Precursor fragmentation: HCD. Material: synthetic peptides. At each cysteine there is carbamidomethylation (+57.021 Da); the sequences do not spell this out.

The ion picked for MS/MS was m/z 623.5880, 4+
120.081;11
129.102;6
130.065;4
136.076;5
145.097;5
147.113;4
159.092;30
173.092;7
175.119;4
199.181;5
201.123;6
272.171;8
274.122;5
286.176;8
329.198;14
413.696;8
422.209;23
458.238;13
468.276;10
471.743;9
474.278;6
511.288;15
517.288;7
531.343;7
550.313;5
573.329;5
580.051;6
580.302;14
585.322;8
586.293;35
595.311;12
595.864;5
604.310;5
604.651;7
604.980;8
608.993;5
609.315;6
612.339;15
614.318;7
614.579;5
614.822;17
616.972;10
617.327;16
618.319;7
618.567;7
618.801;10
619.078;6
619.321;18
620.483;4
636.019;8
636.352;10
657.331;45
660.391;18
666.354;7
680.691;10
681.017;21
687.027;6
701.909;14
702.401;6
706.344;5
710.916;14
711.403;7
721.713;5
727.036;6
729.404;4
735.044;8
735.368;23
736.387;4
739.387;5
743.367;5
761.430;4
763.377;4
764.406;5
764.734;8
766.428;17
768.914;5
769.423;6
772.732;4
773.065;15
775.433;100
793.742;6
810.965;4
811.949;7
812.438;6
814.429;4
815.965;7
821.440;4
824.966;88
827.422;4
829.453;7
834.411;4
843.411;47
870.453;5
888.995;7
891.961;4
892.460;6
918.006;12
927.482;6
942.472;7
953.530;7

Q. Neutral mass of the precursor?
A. That works out to 2490.323 Da: (m/z − 1.00728) × 4.

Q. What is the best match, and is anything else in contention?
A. ARKPIPATLLEETEVWAQEGPR
P(correct): 99%

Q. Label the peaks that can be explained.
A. 145.097 int. AT-CO, 159.092 imm W, 173.092 int. AT, 175.119 y(1), 272.171 y(2), 286.176 int. ATL, 413.696 y(7)-NH3 2+, 422.209 y(7) 2+, 458.238 y(4), 471.743 y(8) 2+, 474.278 b(13) 3+, 517.288 b(14) 3+, 531.343 b(10) 2+, 550.313 b(15) 3+, 586.293 y(5), 595.864 b(11) 2+, 612.339 b(16) 3+, 619.078 precursor-H2O 4+, 636.019 b(17) 3+, 636.352 b(17) 3+ M+1, 657.331 y(6), 660.391 b(12) 2+, 701.909 b(13)-H2O 2+, 702.401 b(13)-NH3 2+, 710.916 b(13) 2+, 721.713 b(19) 3+, 766.428 b(14)-H2O 2+, 775.433 b(14) 2+, 815.965 b(15)-H2O 2+, 824.966 b(15) 2+, 843.411 y(7), 918.006 b(16) 2+, 942.472 y(8), 953.530 b(17) 2+

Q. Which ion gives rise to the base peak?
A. The signal at m/z 775.433 is annotated b(14) 2+: the first 14 residues (ARKPIPATLLEETE), charge 2+.

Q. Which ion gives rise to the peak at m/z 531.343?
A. m/z 531.343 is due to b(10) 2+, that is, the first 10 residues (ARKPIPATLL), charge 2+.

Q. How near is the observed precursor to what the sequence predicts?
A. The mass error is -0.1 ppm, as the calculated m/z is 623.5880.

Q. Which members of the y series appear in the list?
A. y1, y2, y4, y5, y6, y7 and y8.